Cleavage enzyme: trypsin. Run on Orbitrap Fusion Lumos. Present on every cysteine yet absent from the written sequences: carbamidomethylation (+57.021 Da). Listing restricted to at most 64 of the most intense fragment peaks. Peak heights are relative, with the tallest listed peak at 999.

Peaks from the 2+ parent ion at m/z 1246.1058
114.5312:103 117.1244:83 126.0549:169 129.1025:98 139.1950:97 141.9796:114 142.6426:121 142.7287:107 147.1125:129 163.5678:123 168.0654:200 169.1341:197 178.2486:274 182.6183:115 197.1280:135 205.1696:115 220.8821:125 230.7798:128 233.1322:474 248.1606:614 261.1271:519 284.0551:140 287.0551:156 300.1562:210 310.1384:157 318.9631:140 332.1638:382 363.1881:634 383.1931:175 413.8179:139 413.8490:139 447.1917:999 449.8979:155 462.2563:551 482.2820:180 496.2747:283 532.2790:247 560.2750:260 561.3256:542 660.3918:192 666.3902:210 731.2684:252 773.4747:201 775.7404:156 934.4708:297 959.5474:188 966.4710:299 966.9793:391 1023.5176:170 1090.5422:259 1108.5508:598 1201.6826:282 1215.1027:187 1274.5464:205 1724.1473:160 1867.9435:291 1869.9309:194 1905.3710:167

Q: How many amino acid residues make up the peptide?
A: It contains 23 residues.

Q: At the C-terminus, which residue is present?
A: Lysine [K].

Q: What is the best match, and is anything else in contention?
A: {"M[+15.9949]LADLPDM[+15.9949]ANADNKGELVVVDTK": "99%"}

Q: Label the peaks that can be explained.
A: 147.1125 = y1 +K | 248.1606 = y2 +T | 363.1881 = y3 +D | 462.2563 = y4 +V | 561.3256 = y5 +V | 660.3918 = y6 +V | 773.4747 = y7 +L | 959.5474 = y9 +GE | 1201.6826 = y11 +NK | 966.4710 = y18++ | 261.1271 = b2 +M[+15.9949]L | 332.1638 = b3 +A | 447.1917 = b4 +D | 560.2750 = b5 +L | 129.1025 = y1-H2O | 1867.9435 = y18-CH4SO | 934.4708 = y18-CH4SO++ | 197.1280 = b2-CH4SO | 383.1931 = b4-CH4SO | 496.2747 = b5-CH4SO | 233.1322 = a2 | 532.2790 = a5 | 300.1562 = LAD internal | 966.9793 = y18++ iso1